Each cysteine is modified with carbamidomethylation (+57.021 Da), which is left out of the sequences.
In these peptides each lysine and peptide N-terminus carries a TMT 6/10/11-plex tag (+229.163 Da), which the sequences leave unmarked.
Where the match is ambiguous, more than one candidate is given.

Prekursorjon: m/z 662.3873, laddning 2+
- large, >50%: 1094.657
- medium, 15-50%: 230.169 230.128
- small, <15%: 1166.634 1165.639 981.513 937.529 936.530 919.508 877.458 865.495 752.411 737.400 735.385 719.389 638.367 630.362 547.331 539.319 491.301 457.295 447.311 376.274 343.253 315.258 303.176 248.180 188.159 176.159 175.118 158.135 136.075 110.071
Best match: LFSNADAK (0.70); else LSSAMSAAK (0.10); else other (0.20)
Fragment annotation for the first candidate:
230.169: intact tag
315.258: a1
343.253: b1
376.274: y1
447.311: y2
877.458: b6
981.513: y7

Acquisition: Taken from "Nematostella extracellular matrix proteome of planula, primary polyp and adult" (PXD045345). The sample derives from Nematostella vectensis. Experimental condition: material: decellularized mesoglea (extracellular matrix). Protein cleavage by trypsin. Recorded on Q Exactive.